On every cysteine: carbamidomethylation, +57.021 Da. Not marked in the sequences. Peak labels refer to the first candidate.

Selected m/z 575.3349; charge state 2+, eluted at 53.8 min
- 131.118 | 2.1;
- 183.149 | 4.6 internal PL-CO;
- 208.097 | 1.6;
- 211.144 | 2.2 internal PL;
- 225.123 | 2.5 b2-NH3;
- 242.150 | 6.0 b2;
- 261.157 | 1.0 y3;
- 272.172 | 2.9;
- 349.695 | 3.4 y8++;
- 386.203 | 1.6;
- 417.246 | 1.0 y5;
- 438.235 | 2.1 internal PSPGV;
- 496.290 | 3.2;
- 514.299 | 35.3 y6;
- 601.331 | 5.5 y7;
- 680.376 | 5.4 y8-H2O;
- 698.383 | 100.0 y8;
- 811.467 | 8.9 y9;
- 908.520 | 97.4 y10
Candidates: {"LQPLPSPGVGGK": 0.99}
PTMs: none
Mass error: -0.1 ppm
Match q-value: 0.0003
From protein: Collagen alpha-3(VI) chain (COL6A3, P12111)
Precursor neutral mass: 1148.655 Da
Cleavage: one end was not made by the enzyme

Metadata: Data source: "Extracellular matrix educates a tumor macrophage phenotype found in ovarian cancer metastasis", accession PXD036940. Sample species: Homo sapiens. Proteins were cut into peptides with trypsin. Instrument of acquisition: Q Exactive.